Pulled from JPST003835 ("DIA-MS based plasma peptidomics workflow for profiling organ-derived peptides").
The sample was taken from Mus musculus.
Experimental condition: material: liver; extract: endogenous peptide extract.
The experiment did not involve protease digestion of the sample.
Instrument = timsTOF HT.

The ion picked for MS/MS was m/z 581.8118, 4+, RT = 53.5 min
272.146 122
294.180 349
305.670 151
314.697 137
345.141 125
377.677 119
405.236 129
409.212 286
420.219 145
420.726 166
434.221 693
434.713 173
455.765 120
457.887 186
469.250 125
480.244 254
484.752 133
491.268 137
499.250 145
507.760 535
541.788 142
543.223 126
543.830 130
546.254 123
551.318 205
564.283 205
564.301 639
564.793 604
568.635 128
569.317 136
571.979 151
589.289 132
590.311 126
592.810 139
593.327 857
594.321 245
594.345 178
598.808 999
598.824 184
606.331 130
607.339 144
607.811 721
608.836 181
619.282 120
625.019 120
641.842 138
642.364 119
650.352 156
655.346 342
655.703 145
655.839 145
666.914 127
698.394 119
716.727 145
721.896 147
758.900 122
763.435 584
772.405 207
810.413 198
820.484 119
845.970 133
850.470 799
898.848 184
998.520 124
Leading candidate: RDHHAHLFLSIFSGILADFK
Estimated probability: 99%
Other possibilities: none
PTMs: none
Theoretical neutral mass: 2323.2226 Da
Precursor error: -1.9 ppm
Share of listed intensity explained: 52%
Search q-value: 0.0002
Protein's organism: Mus musculus
Residues whose order the peaks leave open: R1-H4, A5-H6, I11-F12, G14-I15, F19-K20
Fragment assignments: 294.180 = y2, 377.677 = b6^2, 409.212 = y3, 434.221 = b7^2, 480.244 = y4, 499.250 = b8-NH3^2, 507.760 = b8^2, 546.254 = b4, 564.301 = b9^2, 593.327 = y5, 598.808 = b10-H2O^2, 607.811 = b10^2, 655.346 = b11-H2O^2, 655.839 = b11-NH3^2, 763.435 = y7, 772.405 = b13-H2O^2, 845.970 = y15-NH3^2, 850.470 = y8